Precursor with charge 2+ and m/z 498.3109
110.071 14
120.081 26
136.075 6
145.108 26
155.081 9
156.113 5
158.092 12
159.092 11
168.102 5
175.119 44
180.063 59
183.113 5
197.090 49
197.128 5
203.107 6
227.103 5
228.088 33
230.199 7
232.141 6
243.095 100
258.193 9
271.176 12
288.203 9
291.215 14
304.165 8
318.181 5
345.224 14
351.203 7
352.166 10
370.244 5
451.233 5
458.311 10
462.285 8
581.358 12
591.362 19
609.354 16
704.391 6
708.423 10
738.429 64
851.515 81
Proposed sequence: (itraq4)-LFGFVLR
Confidence in the match: 99%
Modified residues: an iTRAQ 4-plex tag on the N-terminus
Formula: C47[13C]3H78N11[15N]O9
Calculated monoisotopic mass: 994.6086 Da
Error: -1.3 ppm
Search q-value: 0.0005
Protein: DCC-interacting protein 13-alpha (Appl1, Q8K3H0)
Position in protein: 582-588
Fragment assignments: [(120.081, "imm F"), (145.108, "intact tag"), (158.092, "y(1)-NH3"), (175.119, "y(1)"), (230.199, "a(1)"), (258.193, "b(1)"), (271.176, "y(2)-NH3"), (288.203, "y(2)"), (304.165, "internal-GFV"), (352.166, "internal-FGF"), (370.244, "y(3)-NH3"), (451.233, "internal-FGFV"), (462.285, "b(3)"), (581.358, "a(4)"), (591.362, "y(5)"), (609.354, "b(4)"), (708.423, "b(5)"), (738.429, "y(6)")]

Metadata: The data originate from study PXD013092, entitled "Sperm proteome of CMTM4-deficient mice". Sampled organism(s): Mus musculus. Proteins were subjected to digestion with trypsin. Instrument for these spectra: Q Exactive.